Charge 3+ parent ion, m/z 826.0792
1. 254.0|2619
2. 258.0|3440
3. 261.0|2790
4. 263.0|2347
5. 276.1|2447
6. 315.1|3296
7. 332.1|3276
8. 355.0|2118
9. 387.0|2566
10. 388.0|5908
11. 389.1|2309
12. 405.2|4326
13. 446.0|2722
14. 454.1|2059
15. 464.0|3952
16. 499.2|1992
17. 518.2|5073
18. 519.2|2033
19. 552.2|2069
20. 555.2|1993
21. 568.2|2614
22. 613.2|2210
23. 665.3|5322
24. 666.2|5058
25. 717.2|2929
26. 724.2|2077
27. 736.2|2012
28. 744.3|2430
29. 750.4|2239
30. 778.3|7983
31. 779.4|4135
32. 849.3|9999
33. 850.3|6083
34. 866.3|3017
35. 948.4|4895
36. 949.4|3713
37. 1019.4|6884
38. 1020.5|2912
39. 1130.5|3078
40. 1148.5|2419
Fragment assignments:
849.3	y7
778.3	y6
1019.4	y9
850.3	y7 isotope
388.0	y3-NH3
665.3	y5
518.2	y4
948.4	y8
405.2	y3
779.4	y6 isotope
464.0	b5
949.4	y8 isotope
717.2	b8
1020.5	y9 isotope
446.0	b5-H2O
387.0	y3-H2O
276.1	y2
519.2	y4 isotope
Candidate: MGGSMPGVLNAANEQAVALFLEEK - fairly high, 90%
Mods: none
Calculated mass: 2475.2138 Da
Error: +0.8 ppm
Bonds covered: 10 of 23
Protein: 1-deoxy-D-xylulose 5-phosphate reductoisomerase (dxr, Q119E5)
Species: Trichodesmium erythraeum
Residues whose order the peaks leave open: M1-M5, P6-V8, L9-Q15, E23-K24

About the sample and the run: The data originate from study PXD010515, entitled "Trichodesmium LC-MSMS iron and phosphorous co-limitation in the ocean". Sample origin: Trichodesmium erythraeum IMS101. The sample: strain: IMS101. Digestion: trypsin. Which instrument? Orbitrap Fusion. Expect fragment mass errors of up to 0.5 m/z.